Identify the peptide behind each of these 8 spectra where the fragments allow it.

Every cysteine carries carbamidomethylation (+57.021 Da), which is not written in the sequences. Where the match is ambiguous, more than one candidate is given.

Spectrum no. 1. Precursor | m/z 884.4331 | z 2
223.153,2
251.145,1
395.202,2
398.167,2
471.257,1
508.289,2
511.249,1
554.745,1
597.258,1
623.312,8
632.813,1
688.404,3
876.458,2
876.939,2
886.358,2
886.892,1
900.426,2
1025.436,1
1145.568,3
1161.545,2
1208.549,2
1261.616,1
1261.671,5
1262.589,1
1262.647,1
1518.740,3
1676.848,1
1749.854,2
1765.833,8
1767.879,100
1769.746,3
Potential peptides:
1) HIGSIDPNCNVSEVVK (confidence 90%)
Intensity explained: 70%
Backbone bonds with an ion: 4 of 15
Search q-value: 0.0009
From protein: [Pyruvate dehydrogenase (acetyl-transferring)] kinase isozyme 2, mitochondrial (PDK2, Q15119)
Protein positions: 187-202
Fragment matches:
1145.57  y10
395.20  b4
508.29  b5 +I
623.31  b6 +D
554.75  b10^2
223.15  a2
1767.88  precursor

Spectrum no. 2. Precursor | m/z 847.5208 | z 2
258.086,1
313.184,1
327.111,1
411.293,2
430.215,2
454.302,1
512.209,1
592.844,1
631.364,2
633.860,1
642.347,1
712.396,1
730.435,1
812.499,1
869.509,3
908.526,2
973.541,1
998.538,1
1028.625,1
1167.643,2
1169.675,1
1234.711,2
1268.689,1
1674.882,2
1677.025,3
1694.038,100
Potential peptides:
1) ALILVGLERVVNLER (confidence 60%)
2) other (confidence 40%)
Fragment matches:
592.84  y10^2
411.29  b4
712.40  y6-NH3
1167.64  y10-NH3
633.86  y11-NH3^2
1694.04  precursor

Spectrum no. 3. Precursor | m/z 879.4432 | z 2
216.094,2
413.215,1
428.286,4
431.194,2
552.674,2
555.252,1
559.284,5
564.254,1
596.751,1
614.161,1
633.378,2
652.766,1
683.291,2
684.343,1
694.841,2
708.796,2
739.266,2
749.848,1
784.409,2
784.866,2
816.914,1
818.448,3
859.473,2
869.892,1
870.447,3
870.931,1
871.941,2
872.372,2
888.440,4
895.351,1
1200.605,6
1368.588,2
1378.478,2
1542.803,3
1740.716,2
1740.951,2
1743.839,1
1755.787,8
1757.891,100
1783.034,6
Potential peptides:
1) SQQSKPQDASCLPALK (confidence 90%)
Intensity explained: 66%
Backbone bonds with an ion: 7 of 15
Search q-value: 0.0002
From protein: Presequence protease, mitochondrial (PITRM1, Q5JRX3)
Protein positions: 546-561
Fragment matches:
428.29  y4
859.47  y8
1542.80  y14
216.09  b2 +SQ
431.19  b4 +QS
559.28  b5 +K
784.41  b7 +PQ
749.85  b14^2
870.45  precursor-H2O^2
870.93  precursor-NH3^2
1757.89  precursor

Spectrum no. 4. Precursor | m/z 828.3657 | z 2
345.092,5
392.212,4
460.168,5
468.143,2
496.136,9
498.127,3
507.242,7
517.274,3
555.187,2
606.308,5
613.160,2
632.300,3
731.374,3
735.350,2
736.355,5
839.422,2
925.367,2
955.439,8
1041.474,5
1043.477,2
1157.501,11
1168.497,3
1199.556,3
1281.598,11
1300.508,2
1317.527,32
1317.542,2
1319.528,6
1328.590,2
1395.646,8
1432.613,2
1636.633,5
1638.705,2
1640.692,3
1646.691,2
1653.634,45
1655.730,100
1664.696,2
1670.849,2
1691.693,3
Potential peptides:
1) MENPGCHVVDASPSR (confidence 90%)
Intensity explained: 40%
Backbone bonds with an ion: 5 of 14
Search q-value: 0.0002
From protein: UMP-CMP kinase 2, mitochondrial (CMPK2, Q5EBM0)
Protein positions: 417-431
Fragment matches:
517.27  y5
632.30  y6 +D
731.37  y7 +V
1281.60  y12
1395.65  y13 +N
925.37  b8
1655.73  precursor

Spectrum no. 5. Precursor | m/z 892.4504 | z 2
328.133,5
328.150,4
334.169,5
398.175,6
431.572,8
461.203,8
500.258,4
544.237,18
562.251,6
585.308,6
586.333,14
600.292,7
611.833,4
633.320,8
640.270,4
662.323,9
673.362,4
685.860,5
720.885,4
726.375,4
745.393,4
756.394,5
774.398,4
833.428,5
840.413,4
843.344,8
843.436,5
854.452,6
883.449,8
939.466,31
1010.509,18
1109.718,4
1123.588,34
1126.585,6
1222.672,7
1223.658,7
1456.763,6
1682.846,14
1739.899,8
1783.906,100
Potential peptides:
1) TPESFVLASEHNTPVR (confidence 90%)
Intensity explained: 70%
Backbone bonds with an ion: 7 of 15
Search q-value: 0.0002
From protein: Tyrosine-protein phosphatase non-receptor type 12 (PTPN12, Q05209)
Protein positions: 681-696
Fragment matches:
586.33  y5
939.47  y8 +SEH
1010.51  y9 +A
1123.59  y10 +L
1222.67  y11 +V
611.83  y11^2
1456.76  y13 +SF
1682.85  y15 +PE
328.15  b3 +TPE
562.25  b5 +SF
774.40  b7 +VL
833.43  y15-NH3^2
544.24  b5-H2O
756.39  b7-H2O
883.45  precursor-H2O^2
1783.91  precursor
461.20  internal-PESF
673.36  internal-PESFVL

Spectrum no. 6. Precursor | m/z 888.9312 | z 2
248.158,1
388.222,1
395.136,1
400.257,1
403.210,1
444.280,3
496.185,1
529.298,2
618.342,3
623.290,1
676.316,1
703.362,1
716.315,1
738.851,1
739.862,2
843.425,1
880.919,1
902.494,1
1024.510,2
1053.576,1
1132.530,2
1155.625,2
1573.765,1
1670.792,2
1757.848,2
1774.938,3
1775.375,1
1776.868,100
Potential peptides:
1) STITEIKECADEPVGK (confidence 90%)
Intensity explained: 75%
Backbone bonds with an ion: 5 of 15
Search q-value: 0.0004
From protein: Golgi apparatus protein 1 (GLG1, Q92896)
Protein positions: 182-197
Fragment matches:
400.26  y4
529.30  y5 +E
1132.53  y10
902.49  b8
1573.77  b14
1776.87  precursor

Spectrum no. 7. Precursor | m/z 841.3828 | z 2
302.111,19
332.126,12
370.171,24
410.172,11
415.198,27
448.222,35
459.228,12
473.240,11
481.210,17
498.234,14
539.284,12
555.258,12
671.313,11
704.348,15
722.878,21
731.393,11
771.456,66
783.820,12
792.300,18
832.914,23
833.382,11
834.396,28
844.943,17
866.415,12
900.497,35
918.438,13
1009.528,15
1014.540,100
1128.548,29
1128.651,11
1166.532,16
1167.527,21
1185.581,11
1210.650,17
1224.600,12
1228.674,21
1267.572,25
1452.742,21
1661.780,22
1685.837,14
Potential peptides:
1) WDLTGFEEEEEAVK (confidence 90%)
Intensity explained: 19%
Backbone bonds with an ion: 6 of 13
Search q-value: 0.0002
From protein: Anoctamin-1 (ANO1, Q5XXA6)
Protein positions: 438-451
Fragment matches:
704.35  y6
833.38  y7 +E
555.26  y9^2 +FE
1166.53  y10 +G
1267.57  y11 +T
302.11  b2 +WD
415.20  b3 +L
498.23  b4-H2O
1167.53  y10 M+1

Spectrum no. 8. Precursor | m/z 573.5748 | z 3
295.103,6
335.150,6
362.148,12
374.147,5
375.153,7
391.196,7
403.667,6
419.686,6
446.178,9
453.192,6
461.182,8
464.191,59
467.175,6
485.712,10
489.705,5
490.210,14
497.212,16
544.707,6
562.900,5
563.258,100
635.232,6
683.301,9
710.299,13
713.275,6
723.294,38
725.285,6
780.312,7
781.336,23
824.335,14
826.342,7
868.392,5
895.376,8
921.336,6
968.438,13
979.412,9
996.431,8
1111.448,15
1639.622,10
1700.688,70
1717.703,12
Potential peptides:
1) TETFEDEGAENSFSR (confidence 60%)
2) other (confidence 40%)
Fragment matches:
996.43  y9
1111.45  y10 +D
723.29  b6
979.41  y9-NH3
490.21  y9-NH3^2

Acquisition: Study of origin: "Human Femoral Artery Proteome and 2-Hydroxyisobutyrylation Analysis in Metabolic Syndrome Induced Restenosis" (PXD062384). Sample source (organism): Homo sapiens. Proteolysis: trypsin. Recorded on timsTOF Pro. Fragment peaks have been charge-reduced to 1+ wherever their charge could be determined.